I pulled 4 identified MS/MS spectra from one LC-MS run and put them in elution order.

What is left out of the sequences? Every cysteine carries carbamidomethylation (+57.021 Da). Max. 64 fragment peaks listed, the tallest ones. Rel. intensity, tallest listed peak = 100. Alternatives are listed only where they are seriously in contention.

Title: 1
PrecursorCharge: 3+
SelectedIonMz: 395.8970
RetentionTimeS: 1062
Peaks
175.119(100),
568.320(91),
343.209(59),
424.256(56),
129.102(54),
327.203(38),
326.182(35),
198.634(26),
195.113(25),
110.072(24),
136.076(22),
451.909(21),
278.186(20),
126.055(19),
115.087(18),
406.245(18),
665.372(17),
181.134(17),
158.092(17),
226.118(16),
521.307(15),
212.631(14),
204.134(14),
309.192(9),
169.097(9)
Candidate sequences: {"KTPPPPPQPAR": "very high"}
Protein match: Collagen alpha-3(VI) chain (COL6A3, A0A5F5PTP6) | Order not fixed by the main ion series: K1-P3, P7-Q8, P9-A10
Assigned peaks: 175.119 = y(1) | 568.320 = y(5) | 343.209 = y(3) | 424.256 = b(4) | 327.203 = b(3) | 326.182 = y(3)-NH3 | 195.113 = int. PP | 406.245 = b(4)-H2O | 665.372 = y(6) | 158.092 = y(1)-NH3 | 226.118 = int. PQ | 521.307 = b(5) | 212.631 = b(4)++ | 309.192 = b(3)-H2O | 169.097 = int. PA

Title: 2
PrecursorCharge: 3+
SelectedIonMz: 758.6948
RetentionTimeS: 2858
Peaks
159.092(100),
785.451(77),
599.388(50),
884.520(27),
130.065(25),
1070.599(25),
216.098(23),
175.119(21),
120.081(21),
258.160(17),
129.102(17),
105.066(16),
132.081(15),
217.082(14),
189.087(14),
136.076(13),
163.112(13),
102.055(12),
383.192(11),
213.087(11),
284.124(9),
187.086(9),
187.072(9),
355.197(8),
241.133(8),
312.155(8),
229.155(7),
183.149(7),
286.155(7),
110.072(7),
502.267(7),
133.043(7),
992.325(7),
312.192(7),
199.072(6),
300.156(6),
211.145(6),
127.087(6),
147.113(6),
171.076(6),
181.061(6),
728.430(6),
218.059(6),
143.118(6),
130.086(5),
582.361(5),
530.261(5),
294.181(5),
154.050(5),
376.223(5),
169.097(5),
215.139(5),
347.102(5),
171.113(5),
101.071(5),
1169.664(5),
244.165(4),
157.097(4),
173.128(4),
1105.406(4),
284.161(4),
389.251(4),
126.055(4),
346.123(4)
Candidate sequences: {"SEEGDAGCGELVWVGEPLTLR": "very high"}
Protein match: Myocilin (MYOC, F6QKR7) | Order not fixed by the main ion series: S1-E2, G4-E10, P17-L18, T19-L20
Assigned peaks: 159.092 = immonium W | 785.451 = y(7) | 599.388 = y(5) | 884.520 = y(8) | 1070.599 = y(9) | 175.119 = y(1) | 258.160 = int. VW-CO | 129.102 = int. VG-CO | 217.082 = b(2) | 189.087 = a(2) | 102.055 = immonium E | 383.192 = int. VGEP | 284.124 = int. GEP | 187.072 = int. EG | 183.149 = int. PL-CO | 286.155 = int. VW | 133.043 = immonium C(cam) | 992.325 = b(10) | 312.192 = int. PLT | 199.072 = b(2)-H2O | 300.156 = int. GEL | 211.145 = int. PL | 728.430 = y(6) | 218.059 = int. GC | 582.361 = y(5)-NH3 | 294.181 = int. PLT-H2O | 215.139 = int. LT | 347.102 = int. CGE | 1169.664 = y(10) | 157.097 = int. VG | 1105.406 = b(11) | 389.251 = y(3) | 346.123 = b(3)

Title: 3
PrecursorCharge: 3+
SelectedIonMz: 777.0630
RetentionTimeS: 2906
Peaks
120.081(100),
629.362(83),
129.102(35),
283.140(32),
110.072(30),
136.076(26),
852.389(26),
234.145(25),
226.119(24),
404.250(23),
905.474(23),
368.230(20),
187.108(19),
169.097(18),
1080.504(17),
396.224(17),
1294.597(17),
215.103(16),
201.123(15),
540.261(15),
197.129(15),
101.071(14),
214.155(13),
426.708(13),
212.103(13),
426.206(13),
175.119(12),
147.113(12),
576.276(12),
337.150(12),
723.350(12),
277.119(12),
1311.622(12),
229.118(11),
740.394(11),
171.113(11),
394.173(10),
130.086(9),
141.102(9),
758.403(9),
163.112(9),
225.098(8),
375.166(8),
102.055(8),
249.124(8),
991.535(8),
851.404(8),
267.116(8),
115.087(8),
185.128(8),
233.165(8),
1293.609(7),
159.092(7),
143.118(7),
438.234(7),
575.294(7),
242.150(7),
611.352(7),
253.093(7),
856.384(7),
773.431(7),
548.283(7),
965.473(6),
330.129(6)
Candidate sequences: {"QLVDHFEIDVDIFEPQGISK": "high"}
Protein match: Inter-alpha-trypsin inhibitor heavy chain H1 (ITIH1, A0A9L0S1S1) | Order not fixed by the main ion series: Q1-L2, V3-D11, P15-Q16, G17-I18
Assigned peaks: 120.081 = immonium F | 629.362 = y(6) | 129.102 = y(1)-H2O | 283.140 = int. PQG | 110.072 = immonium H | 852.389 = b(7)-NH3 | 234.145 = y(2) | 226.119 = int. PQ | 404.250 = y(4) | 905.474 = y(8) | 187.108 = int. VD-CO | 1080.504 = b(9)-NH3 | 396.224 = int. PQGI | 1294.597 = b(11)-NH3 | 215.103 = int. VD | 201.123 = int. IS | 540.261 = b(9)-H2O++ | 101.071 = a(1) | 214.155 = a(2) | 426.708 = b(7)-H2O++ iso1 | 426.206 = b(7)-H2O++ | 147.113 = y(1) | 576.276 = b(5)-NH3 | 723.350 = b(6)-NH3 | 277.119 = int. FE | 1311.622 = b(11) | 229.118 = int. ID | 740.394 = y(7)-H2O | 171.113 = int. GI | 130.086 = y(1)-NH3 | 758.403 = y(7) | 225.098 = int. DH-CO | 102.055 = immonium E | 249.124 = int. FE-CO | 851.404 = b(7)-H2O | 1293.609 = b(11)-H2O | 143.118 = int. GI-CO | 438.234 = b(4)-H2O | 575.294 = b(5)-H2O | 242.150 = b(2) | 611.352 = y(6)-H2O | 253.093 = int. DH | 965.473 = b(8)-NH3 | 330.129 = int. DVD

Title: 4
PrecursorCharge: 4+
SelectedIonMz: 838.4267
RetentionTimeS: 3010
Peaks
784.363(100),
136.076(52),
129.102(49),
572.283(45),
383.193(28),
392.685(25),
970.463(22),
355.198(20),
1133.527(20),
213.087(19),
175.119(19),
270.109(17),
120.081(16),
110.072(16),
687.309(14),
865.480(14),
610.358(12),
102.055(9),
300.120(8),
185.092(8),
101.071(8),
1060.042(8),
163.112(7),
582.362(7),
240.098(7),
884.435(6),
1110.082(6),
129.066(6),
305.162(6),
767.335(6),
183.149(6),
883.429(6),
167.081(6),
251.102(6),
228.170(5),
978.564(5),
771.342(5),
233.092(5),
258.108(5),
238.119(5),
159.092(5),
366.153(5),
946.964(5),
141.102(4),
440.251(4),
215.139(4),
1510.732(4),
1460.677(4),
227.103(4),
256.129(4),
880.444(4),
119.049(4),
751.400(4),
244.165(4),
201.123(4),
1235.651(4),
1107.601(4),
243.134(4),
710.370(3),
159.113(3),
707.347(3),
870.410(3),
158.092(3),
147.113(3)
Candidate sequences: {"KVPDGLPSALEQLYLEHNNVYSVPDSYFR": "very high"}
Protein match: Fibromodulin (FMOD, A0A9L0QXV6) | Order not fixed by the main ion series: K1-V2, P3-D4, G5-L6, P7-A9, L13-H17, S26-F28
Assigned peaks: 784.363 = y(6) | 136.076 = immonium Y | 572.283 = y(4) | 383.193 = int. PDGL | 392.685 = y(6)++ | 970.463 = y(8) | 355.198 = int. GLPS | 1133.527 = y(9) | 213.087 = int. PD | 175.119 = y(1) | 270.109 = int. PDG | 120.081 = immonium F | 110.072 = immonium H | 687.309 = y(5) | 865.480 = b(9) | 610.358 = b(6) | 102.055 = immonium E | 300.120 = int. PDS | 185.092 = int. PS | 101.071 = immonium Q | 1060.042 = b(19)++ | 582.362 = a(6) | 240.098 = int. EQ-H2O | 305.162 = y(2)-NH3 | 767.335 = y(6)-NH3 | 883.429 = y(7) | 167.081 = int. PS-H2O | 251.102 = int. YS | 228.170 = b(2) | 978.564 = b(10) | 233.092 = int. YS-H2O | 258.108 = int. EQ | 238.119 = int. PSA-H2O | 366.153 = int. HNN | 440.251 = b(4) | 215.139 = int. LE-CO | 1460.677 = y(12) | 256.129 = int. PSA | 1235.651 = b(12) | 1107.601 = b(11) | 243.134 = int. LE | 158.092 = y(1)-NH3

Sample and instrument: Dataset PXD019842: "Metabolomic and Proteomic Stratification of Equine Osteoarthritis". The analysed material came from Equus caballus. The sample: material: synovial fluid; extract: native (no depletion). The peptides result from digestion with trypsin. Data were collected on Q Exactive.